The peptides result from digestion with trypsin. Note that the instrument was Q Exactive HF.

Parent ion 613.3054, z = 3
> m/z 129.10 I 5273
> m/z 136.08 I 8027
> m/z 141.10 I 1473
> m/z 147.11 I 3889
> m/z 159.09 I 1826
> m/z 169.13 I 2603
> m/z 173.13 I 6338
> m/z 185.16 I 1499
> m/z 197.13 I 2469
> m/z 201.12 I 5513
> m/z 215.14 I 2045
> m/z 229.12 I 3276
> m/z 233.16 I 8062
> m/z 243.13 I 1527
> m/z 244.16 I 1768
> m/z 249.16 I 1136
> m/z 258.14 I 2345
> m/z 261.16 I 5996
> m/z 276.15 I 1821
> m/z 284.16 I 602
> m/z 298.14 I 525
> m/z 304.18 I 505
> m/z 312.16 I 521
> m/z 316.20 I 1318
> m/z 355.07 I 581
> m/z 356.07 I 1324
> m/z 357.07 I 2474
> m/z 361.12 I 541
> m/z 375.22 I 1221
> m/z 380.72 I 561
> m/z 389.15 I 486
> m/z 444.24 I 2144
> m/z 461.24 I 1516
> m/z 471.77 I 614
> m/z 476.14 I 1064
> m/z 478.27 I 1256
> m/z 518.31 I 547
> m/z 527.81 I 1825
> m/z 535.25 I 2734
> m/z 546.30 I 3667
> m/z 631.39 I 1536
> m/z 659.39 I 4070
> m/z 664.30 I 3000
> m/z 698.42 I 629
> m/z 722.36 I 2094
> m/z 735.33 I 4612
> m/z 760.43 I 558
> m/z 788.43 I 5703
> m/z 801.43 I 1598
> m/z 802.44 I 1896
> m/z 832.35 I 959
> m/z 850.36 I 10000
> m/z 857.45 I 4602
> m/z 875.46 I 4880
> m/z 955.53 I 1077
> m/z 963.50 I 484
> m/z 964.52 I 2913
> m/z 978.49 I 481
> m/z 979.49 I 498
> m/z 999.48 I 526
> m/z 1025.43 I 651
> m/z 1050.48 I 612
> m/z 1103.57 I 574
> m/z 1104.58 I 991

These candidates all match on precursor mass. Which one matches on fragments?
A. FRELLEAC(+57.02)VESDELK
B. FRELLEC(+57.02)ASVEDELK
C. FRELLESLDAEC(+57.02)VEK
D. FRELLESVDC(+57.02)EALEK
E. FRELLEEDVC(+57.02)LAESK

Select C (FRELLESLDAEC(+57.02)VEK). How many b and y ions match? 6 for A, 6 for B, 14 for C, 8 for D and 6 for E.

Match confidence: 0.99
Marked peaks: 850.36: y7 | 788.43: b6 | 129.10: y1-H2O | 875.46: b7 | 735.33: y6 | 857.45: b7-H2O | 659.39: b5 | 147.11: y1 | 546.30: b4 | 664.30: y5 | 535.25: y4 | 258.14: y2-H2O | 276.15: y2 | 631.39: a5 | 375.22: y3 | 476.14: internal DAEC(+57.02) | 832.35: y7-H2O | 1050.48: y9 | 1103.57: b9 | 760.43: a6 | 518.31: a4 | 361.12: internal AEC(+57.02) | 304.18: b2 | 389.15: internal EC(+57.02)V